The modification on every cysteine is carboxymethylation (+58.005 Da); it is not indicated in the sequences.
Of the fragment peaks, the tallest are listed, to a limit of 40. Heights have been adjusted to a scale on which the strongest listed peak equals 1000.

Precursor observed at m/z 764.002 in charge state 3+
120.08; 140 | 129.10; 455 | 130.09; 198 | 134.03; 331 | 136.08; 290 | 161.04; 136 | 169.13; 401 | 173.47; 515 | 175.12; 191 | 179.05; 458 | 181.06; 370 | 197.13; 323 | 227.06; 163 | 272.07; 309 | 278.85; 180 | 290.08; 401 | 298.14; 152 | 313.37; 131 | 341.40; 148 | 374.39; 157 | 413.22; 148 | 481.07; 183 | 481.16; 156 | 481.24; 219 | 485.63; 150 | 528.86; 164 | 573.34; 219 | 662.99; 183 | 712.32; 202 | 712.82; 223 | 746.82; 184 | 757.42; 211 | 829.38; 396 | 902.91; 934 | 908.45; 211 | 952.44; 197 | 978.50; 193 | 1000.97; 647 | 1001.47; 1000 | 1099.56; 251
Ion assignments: 908.45 is y8 | 712.32 is y13++ | 829.38 is y15++ | 902.91 is y16++ | 952.44 is y17++ | 1000.97 is y18++ | 290.08 is b2 | 129.10 is y1-H2O | 130.09 is y1-NH3 | 272.07 is b2-H2O | 134.03 is a1 | 120.08 is F immonium | 712.82 is y13++ 13C | 1001.47 is y18++ 13C
ID: CQPVFSFGNSEQTKDENSSK (probable, 90%)
Mods: only the fixed ones
Formula: C95H144N26O38S
Calculated monoisotopic mass: 2288.9856 Da
Explained intensity: 49%
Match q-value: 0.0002
Species: Homo sapiens
Precursor neutral mass: 2288.984 Da
Stretches of unproven order: C1-Q2, S6-F7, G8-Q12, T13-K20

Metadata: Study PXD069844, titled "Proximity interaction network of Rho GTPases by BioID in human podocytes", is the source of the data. Sample organism: Homo sapiens. Recorded for this sample: material: immortalized podocytes, streptavidin pulldown; treatment: BioID bait Cdc42; genotype: wild type. For digestion, trypsin was used. Which instrument? Orbitrap Fusion.